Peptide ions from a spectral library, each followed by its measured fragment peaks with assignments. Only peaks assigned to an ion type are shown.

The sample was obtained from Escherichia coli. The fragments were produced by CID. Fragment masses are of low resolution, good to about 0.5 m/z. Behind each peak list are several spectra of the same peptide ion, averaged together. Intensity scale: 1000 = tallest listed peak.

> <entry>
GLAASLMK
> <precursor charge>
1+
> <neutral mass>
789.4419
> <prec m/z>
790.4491
| Product m/z | Abundance | assignment |
| ---: | ---: | ---: |
| 278.20 | 133 | y2 |
| 382.20 | 247 | b5-H2O |
| 391.20 | 309 | y3 |
| 478.30 | 448 | y4 |
| 479.30 | 140 | y4 iso1 |
| 495.20 | 1000 | b6-H2O |
| 496.20 | 186 | b6-H2O iso1 |
| 513.30 | 606 | b6 |
| 514.20 | 126 | b6 iso1 |
| 549.30 | 296 | y5 |
| 620.40 | 340 | y6 |
| 626.30 | 987 | b7-H2O |
| 627.40 | 313 | b7-H2O iso1 |
| 644.40 | 364 | b7 |
| 733.50 | 876 | y7 |
| 734.50 | 203 | y7 iso1 |
| 772.40 | 983 | precursor-H2O |
Reliability: 99%

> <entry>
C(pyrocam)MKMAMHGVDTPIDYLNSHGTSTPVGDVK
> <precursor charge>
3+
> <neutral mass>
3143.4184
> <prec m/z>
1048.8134
| Product m/z | Abundance | assignment |
| ---: | ---: | ---: |
| 403.00 | 121 | b3 |
| 533.90 | 174 | b4 |
| 605.00 | 274 | b5 |
| 614.30 | 220 | y6 |
| 715.30 | 84 | y7 |
| 788.00 | 405 | y15 2+ |
| 802.30 | 85 | y8 |
| 803.70 | 102 | y23 3+ |
| 845.20 | 103 | y16 2+ or a7 |
| 873.10 | 175 | b7 |
| 903.30 | 88 | y9 |
| 930.10 | 81 | b8 |
| 950.60 | 155 | y18 2+ |
| 960.30 | 309 | y10 |
| 961.30 | 137 | y10 iso1 |
| 1001.10 | 872 | y19 2+ or y28 3+ |
| 1029.10 | 207 | b9 |
| 1097.30 | 94 | y11 |
| 1136.60 | 383 | y22 2+ |
| 1144.20 | 481 | b10 |
| 1145.20 | 242 | b10 iso1 |
| 1172.00 | 80 | b21 2+ |
| 1184.40 | 89 | y12 |
| 1205.10 | 367 | y23 2+ |
| 1227.20 | 88 | b11-H2O |
| 1245.10 | 131 | b11 |
| 1246.20 | 69 | b11 iso1 |
| 1266.00 | 80 | b23 2+ |
| 1270.60 | 127 | y24 2+ |
| 1298.30 | 118 | y13 |
| 1364.10 | 124 | b25 2+ |
| 1441.10 | 198 | b27-H2O 2+ |
| 1450.10 | 1000 | b27 2+ |
| 1499.60 | 168 | b28 2+ |
Reliability: 99%

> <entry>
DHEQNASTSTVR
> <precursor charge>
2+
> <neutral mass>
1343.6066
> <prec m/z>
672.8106
| Product m/z | Abundance | assignment |
| ---: | ---: | ---: |
| 235.10 | 42 | b2-H2O |
| 253.20 | 239 | b2 |
| 364.30 | 107 | b3-H2O |
| 365.30 | 18 | b3-H2O iso1 |
| 375.40 | 24 | y3 |
| 382.20 | 142 | b3 |
| 383.10 | 27 | b3 iso1 |
| 462.30 | 80 | y4 |
| 492.20 | 32 | b4-H2O |
| 510.30 | 89 | b4 |
| 563.50 | 90 | y5 |
| 564.50 | 31 | y5 iso1 |
| 615.60 | 427 | y11 2+ |
| 624.30 | 86 | b5 |
| 625.40 | 39 | b5 iso1 |
| 650.50 | 264 | y6 |
| 651.50 | 91 | y6 iso1 |
| 664.00 | 1000 | precursor-H2O 2+ |
| 695.30 | 105 | b6 |
| 696.40 | 39 | b6 iso1 |
| 721.40 | 145 | y7 |
| 722.50 | 41 | y7 iso1 |
| 764.40 | 37 | b7-H2O |
| 835.40 | 231 | y8 |
| 836.40 | 84 | y8 iso1 |
| 865.40 | 27 | b8-H2O |
| 883.40 | 35 | b8 |
| 945.50 | 25 | y9-H2O |
| 946.60 | 49 | y9-NH3 |
| 947.50 | 25 | y9-NH3 iso1 |
| 963.50 | 286 | y9 |
| 964.50 | 152 | y9 iso1 |
| 1074.50 | 30 | y10-H2O |
| 1092.60 | 409 | y10 |
| 1093.70 | 211 | y10 iso1 |
| 1152.60 | 40 | b11-H2O |
| 1170.50 | 24 | b11 |
Reliability: 99%

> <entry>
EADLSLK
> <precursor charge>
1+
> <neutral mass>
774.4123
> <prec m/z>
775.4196
| Product m/z | Abundance | assignment |
| ---: | ---: | ---: |
| 460.30 | 256 | y4 |
| 461.30 | 39 | y4 iso1 |
| 498.20 | 163 | b5-H2O |
| 499.20 | 36 | b5-H2O iso1 |
| 757.40 | 1000 | precursor-H2O |
Reliability: 99%

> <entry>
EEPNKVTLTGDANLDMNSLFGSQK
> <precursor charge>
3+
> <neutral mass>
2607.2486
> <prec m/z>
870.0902
| Product m/z | Abundance | assignment |
| ---: | ---: | ---: |
| 419.20 | 412 | y4 |
| 566.30 | 750 | y5 |
| 567.40 | 182 | y5 iso1 |
| 679.40 | 493 | y6 |
| 685.40 | 166 | b13 2+ |
| 742.00 | 546 | b14 2+ |
| 766.40 | 505 | y7 |
| 767.50 | 210 | y7 iso1 |
| 798.50 | 231 | b7 |
| 799.60 | 359 | b15 2+ |
| 911.50 | 179 | b8 |
| 922.10 | 308 | b17 2+ |
| 956.70 | 258 | y18 2+ or b18-H2O 2+ |
| 994.60 | 220 | b9-H2O or y9-NH3 |
| 1011.50 | 425 | y9 |
| 1086.70 | 317 | b20-H2O 2+ |
| 1095.60 | 591 | b20 2+ |
| 1124.20 | 245 | b21 2+ |
| 1126.40 | 1000 | y10 |
| 1127.50 | 623 | y10 iso1 |
| 1167.70 | 376 | b22 2+ |
| 1175.90 | 393 | y22 2+ |
| 1239.50 | 248 | y11 |
Reliability: 99%

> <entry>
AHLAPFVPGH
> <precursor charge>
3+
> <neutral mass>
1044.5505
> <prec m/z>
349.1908
| Product m/z | Abundance | assignment |
| ---: | ---: | ---: |
| 155.80 | 106 | y3 2+ or y1 |
| 205.20 | 34 | y4 2+ |
| 305.10 | 38 | b3-NH3 |
| 310.20 | 822 | y3 |
| 319.10 | 68 | b6 2+ |
| 368.80 | 1000 | b7 2+ |
| 393.20 | 11 | b4 |
| 409.20 | 90 | y4 |
| 410.20 | 12 | y4 iso1 |
| 490.30 | 18 | b5 |
| 637.20 | 250 | b6 |
| 638.10 | 53 | b6 iso1 |
| 736.30 | 54 | b7 |
| 737.30 | 18 | b7 iso1 |
Reliability: 99%